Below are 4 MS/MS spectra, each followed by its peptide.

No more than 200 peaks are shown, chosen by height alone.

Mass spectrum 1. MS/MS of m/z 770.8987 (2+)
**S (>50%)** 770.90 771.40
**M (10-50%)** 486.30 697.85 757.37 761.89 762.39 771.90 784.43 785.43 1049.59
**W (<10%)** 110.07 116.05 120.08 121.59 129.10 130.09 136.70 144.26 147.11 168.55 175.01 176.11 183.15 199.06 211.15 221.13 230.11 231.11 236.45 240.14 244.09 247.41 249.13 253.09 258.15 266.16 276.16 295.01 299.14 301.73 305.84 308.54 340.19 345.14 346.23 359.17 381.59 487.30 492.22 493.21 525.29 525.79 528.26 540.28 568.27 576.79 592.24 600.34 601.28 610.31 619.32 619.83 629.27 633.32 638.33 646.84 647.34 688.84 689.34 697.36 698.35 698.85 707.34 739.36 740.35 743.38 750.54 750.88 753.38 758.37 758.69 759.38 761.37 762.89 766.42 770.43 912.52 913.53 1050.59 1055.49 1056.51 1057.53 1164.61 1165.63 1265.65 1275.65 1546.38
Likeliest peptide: FTQDHKPSNPLEK
Confidence: 0.99
Assigned peaks: 110.07 H immonium, 120.08 F immonium, 129.10 y1-H2O, 130.09 y1-NH3, 147.11 y1, 183.15 internal PL-CO, 211.15 internal PL, 221.13 a2, 230.11 internal TQ, 231.11 b2-H2O, 244.09 internal QD, 249.13 b2, 253.09 internal DH, 258.15 y2-H2O, 266.16 internal HK, 276.16 y2, 299.14 internal PSN, 340.19 internal PLE, 345.14 internal TQD, 359.17 b3-H2O, 486.30 y4, 487.30 y4+i, 492.22 b4, 525.29 y9(2+), 525.79 y9(2+)+i, 528.26 b9(2+), 568.27 b10-NH3(2+), 576.79 b10(2+), 600.34 y5, 601.28 a5, 629.27 b5, 633.32 b11(2+), 638.33 y11-NH3(2+), 646.84 y11(2+), 688.84 b12-H2O(2+), 689.34 b12-NH3(2+), 697.36 y12(2+), 697.85 b12(2+), 698.35 b12(2+)+i, 698.85 b12(2+)+2i, 739.36 b6-H2O, 740.35 b6-NH3, 757.37 b6, 758.37 b6+i, 761.89 parent-H2O(2+), 762.39 parent-H2O(2+)+i, 762.89 parent-H2O(2+)+2i, 766.42 y7-H2O, 770.90 parent(2+), 771.40 parent(2+)+i, 771.90 parent(2+)+2i, 784.43 y7, 785.43 y7+i, 912.52 y8, 913.53 y8+i, 1049.59 y9, 1050.59 y9+i, 1055.49 b9, 1056.51 b9+i, 1164.61 y10, 1165.63 y10+i, 1265.65 b11, 1275.65 y11-NH3

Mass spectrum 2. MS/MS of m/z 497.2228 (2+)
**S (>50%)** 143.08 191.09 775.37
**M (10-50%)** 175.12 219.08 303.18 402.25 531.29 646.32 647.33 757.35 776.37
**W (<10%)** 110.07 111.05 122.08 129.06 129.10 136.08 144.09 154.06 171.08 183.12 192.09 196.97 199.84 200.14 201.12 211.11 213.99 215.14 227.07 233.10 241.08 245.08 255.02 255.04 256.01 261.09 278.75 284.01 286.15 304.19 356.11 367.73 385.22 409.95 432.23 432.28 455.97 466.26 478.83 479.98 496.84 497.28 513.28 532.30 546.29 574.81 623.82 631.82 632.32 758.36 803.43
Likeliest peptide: SMEDEVQR
Confidence: 0.99
Assigned peaks: 175.12 y1, 191.09 a2, 192.09 a2+i, 219.08 b2, 227.07 internal ED-H2O, 233.10 internal ME-CO, 245.08 internal ED, 261.09 internal ME, 286.15 y2-NH3, 303.18 y2, 304.19 y2+i, 385.22 y3-NH3, 402.25 y3, 513.28 y4-H2O, 531.29 y4, 532.30 y4+i, 646.32 y5, 647.33 y5+i, 757.35 y6-H2O, 758.36 y6-H2O+i, 775.37 y6, 776.37 y6+i

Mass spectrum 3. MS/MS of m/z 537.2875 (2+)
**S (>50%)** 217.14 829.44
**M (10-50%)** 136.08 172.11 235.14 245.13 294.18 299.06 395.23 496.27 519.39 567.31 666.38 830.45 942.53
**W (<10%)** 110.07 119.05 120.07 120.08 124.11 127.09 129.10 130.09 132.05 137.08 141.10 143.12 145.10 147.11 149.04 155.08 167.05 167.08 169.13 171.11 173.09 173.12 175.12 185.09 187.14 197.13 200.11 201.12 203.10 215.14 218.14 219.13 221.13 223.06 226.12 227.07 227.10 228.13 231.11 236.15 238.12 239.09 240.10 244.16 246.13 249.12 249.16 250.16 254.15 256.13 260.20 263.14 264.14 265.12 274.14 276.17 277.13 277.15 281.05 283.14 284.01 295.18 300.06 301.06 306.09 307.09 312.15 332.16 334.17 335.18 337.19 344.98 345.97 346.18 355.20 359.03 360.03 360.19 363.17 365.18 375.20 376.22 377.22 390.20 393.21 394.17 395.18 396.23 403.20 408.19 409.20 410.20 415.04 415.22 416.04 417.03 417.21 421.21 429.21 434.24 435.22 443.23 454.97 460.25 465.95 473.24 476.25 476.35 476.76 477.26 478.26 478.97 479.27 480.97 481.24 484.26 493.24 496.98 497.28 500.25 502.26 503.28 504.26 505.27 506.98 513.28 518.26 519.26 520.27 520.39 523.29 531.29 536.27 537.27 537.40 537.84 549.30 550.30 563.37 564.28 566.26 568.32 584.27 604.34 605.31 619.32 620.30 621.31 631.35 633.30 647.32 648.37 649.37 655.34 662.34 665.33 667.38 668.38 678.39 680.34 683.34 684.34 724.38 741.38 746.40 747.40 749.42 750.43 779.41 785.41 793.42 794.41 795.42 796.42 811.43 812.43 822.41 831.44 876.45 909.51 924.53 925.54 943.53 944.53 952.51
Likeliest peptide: MLYVATTFK
Confidence: 0.99
Assigned peaks: 120.08 F immonium, 129.10 y1-H2O, 130.09 y1-NH3, 136.08 Y immonium, 137.08 Y immonium+i, 143.12 internal VA-CO, 145.10 internal AT-CO, 147.11 y1, 155.08 internal AT-H2O, 171.11 internal VA, 173.09 internal AT, 185.09 internal TT-H2O, 203.10 internal TT, 217.14 a2, 218.14 a2+i, 221.13 internal TF-CO, 231.11 internal TF-H2O, 235.14 internal YV-CO, 236.15 internal YV-CO+i, 245.13 b2, 246.13 b2+i, 249.12 internal TF, 256.13 internal ATT-H2O, 263.14 internal YV, 264.14 internal YV+i, 274.14 internal ATT, 276.17 y2-H2O, 277.15 y2-NH3, 294.18 y2, 295.18 y2+i, 334.17 internal YVA, 335.18 internal YVA+i, 376.22 internal LYV, 377.22 y3-H2O, 395.23 y3, 396.23 y3+i, 408.19 b3, 409.20 b3+i, 410.20 b3+2i, 415.22 y7(2+), 421.21 internal ATTF, 435.22 internal YVAT, 478.26 y4-H2O, 479.27 y4-H2O+i, 496.27 y4, 497.28 y4+i, 549.30 y5-H2O, 567.31 y5, 568.32 y5+i, 648.37 y6-H2O, 666.38 y6, 667.38 y6+i, 668.38 y6+2i, 811.43 y7-H2O, 812.43 y7-H2O+i, 829.44 y7, 830.45 y7+i, 831.44 y7+2i, 942.53 y8, 943.53 y8+i, 944.53 y8+2i

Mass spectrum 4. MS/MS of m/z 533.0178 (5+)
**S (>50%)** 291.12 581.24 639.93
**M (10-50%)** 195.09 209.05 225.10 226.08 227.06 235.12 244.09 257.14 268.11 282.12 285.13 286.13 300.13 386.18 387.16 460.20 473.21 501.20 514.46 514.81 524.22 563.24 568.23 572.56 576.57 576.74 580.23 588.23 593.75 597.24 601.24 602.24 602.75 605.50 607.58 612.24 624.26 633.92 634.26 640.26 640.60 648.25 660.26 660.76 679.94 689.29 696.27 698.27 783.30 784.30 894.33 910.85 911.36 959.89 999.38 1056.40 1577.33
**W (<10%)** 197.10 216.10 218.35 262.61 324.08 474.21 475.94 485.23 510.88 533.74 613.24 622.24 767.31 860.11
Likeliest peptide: DQDTFHPSGGSHTTHGSESDGHSHGS
Confidence: 0.99
Assigned peaks: 195.09 internal HG, 197.10 internal SH-CO, 216.10 a2, 225.10 internal SH, 226.08 b2-H2O, 227.06 b2-NH3, 235.12 internal HP, 244.09 b2, 257.14 internal FH-CO, 262.61 y5(2+), 282.12 y3-H2O, 285.13 internal FH, 286.13 internal FH+i, 291.12 y6(2+), 300.13 y3, 386.18 internal TFH, 387.16 y4, 524.22 y5, 563.24 y6-H2O, 581.24 y6, 588.23 y12-H2O(2+), 597.24 y12(2+), 607.58 y19(3+), 639.93 y20(3+), 640.26 y20(3+)+i, 640.60 y20(3+)+2i, 696.27 y7, 698.27 y14(2+), 783.30 y8, 784.30 y8+i, 894.33 y9-H2O, 910.85 y19(2+), 911.36 y19(2+)+i, 999.38 y10, 1056.40 y11

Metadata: The sample under study is from Homo sapiens. The experiment used HCD for fragmentation.